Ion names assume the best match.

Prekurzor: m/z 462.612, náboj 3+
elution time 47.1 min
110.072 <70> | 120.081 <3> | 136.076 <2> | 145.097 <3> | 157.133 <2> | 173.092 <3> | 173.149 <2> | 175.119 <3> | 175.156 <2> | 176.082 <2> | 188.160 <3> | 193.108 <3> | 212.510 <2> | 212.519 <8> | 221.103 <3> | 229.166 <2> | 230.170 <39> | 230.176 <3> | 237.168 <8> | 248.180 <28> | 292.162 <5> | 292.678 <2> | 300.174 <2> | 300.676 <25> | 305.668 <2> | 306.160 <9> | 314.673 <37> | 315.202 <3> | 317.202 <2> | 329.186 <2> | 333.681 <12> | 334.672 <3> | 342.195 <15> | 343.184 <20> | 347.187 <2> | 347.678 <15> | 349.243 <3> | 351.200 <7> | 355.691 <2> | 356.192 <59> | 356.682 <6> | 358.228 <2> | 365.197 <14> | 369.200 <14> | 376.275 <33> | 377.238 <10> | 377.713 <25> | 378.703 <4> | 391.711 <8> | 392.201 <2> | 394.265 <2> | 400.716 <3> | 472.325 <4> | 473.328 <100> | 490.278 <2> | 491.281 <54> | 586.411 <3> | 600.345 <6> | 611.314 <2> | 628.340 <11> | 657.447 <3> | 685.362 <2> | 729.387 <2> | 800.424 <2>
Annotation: 376.275 y1; 473.328 y2; 237.168 y2²⁺; 586.411 y3; 657.447 y4; 377.238 b1; 491.281 b2; 628.340 b3; 314.673 b3²⁺; 729.387 b4; 365.197 b4²⁺; 800.424 b5; 400.716 b5²⁺; 611.314 b3-NH3; 305.668 b3-H2O²⁺; 306.160 b3-NH3²⁺; 356.192 b4-H2O²⁺; 356.682 b4-NH3²⁺; 391.711 b5-H2O²⁺; 392.201 b5-NH3²⁺; 349.243 a1; 600.345 a3; 145.097 internal-TA-CO; 173.092 internal-TA; 110.072 immonium H; 120.081 immonium F; 230.170 tag ion
First choice: [TMT6plex]-FNHTAIPK[TMT6plex]
ID confidence: 99%
Alternatives: none found
Modifications: a TMT 6/10/11-plex tag on the N-terminus and a TMT 6/10/11-plex tag on K8; Monoisotopic mass: 1384.8233 Da; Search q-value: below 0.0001; Organism: Equus caballus; Order taken from the database: none

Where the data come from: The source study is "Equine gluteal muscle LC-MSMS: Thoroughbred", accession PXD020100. The sample under study is from Equus caballus. Sample conditions: strain: Thoroughbred; material: gluteus medius muscle; mixed groups: 5 RER-susceptible and 5 control horses in one TMT11 multiplex. The proteins underwent trypsin digestion. The spectra were recorded on Q Exactive HF.